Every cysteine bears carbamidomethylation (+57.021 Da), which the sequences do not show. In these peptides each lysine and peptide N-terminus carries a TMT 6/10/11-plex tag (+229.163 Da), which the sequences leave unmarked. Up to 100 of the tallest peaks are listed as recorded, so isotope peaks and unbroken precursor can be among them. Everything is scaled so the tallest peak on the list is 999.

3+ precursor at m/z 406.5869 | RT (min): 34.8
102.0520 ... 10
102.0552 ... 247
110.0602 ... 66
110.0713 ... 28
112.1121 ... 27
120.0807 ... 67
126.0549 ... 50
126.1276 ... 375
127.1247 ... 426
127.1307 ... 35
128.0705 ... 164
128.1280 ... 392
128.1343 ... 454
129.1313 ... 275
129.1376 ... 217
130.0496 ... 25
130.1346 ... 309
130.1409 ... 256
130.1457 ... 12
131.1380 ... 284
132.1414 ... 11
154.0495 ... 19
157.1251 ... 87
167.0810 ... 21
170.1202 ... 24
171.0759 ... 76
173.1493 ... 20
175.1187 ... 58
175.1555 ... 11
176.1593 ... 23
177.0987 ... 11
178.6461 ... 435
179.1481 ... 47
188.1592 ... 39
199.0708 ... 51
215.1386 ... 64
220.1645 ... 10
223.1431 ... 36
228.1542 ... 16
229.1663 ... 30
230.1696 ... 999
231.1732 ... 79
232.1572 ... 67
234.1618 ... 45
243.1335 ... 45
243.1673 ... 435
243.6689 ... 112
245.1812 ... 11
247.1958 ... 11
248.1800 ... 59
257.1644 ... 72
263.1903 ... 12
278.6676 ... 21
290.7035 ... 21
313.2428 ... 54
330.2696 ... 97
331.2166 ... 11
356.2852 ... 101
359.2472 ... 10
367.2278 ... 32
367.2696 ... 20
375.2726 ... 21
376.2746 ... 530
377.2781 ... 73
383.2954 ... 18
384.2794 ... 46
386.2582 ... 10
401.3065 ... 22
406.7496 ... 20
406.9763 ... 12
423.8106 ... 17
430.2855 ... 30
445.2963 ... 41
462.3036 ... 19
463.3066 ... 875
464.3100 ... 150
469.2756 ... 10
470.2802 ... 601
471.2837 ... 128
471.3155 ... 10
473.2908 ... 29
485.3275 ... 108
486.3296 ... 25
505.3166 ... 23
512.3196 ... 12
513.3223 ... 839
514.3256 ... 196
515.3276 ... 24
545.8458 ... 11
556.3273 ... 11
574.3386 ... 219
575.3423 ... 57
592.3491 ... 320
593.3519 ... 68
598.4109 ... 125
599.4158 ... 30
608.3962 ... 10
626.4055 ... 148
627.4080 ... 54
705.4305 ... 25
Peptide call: SVPLESK
Certainty: high, 85%
Elemental formula: C49[13C]8H98N10[15N]2O16; Calculated mass: 1216.7433 Da; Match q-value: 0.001; Neutral mass: 1216.739 Da
What each peak is: 102.0552 is immonium E, 126.1276 is reporter ion, 127.1247 is reporter ion, 127.1307 is reporter ion, 128.1280 is reporter ion, 128.1343 is reporter ion, 129.1313 is reporter ion, 129.1376 is reporter ion, 130.1346 is reporter ion, 130.1409 is reporter ion, 130.1457 is reporter ion, 131.1380 is reporter ion, 132.1414 is reporter ion+i, 215.1386 is internal-LE-CO, 230.1696 is whole tag, 231.1732 is whole tag+i, 232.1572 is y2(2+), 243.1335 is internal-LE, 359.2472 is y1-NH3, 376.2746 is y1, 377.2781 is y1+i, 445.2963 is y2-H2O, 463.3066 is y2, 464.3100 is y2+i, 485.3275 is a3, 486.3296 is a3+i, 513.3223 is b3, 514.3256 is b3+i, 515.3276 is b3+2i, 574.3386 is y3-H2O, 575.3423 is y3-H2O+i, 592.3491 is y3, 593.3519 is y3+i, 598.4109 is a4, 599.4158 is a4+i, 608.3962 is b4-H2O, 626.4055 is b4, 627.4080 is b4+i, 705.4305 is y4

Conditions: Organism(s): Mus musculus. Conditions of this sample: material: CD4+ T cell blasts; extract: streptavidin affinity purification; mixed: p110δ-AviTag vs control pull-down, unstimulated vs TCR-stimulated. Digestion protease: trypsin. Measured on Q Exactive Plus (HCD).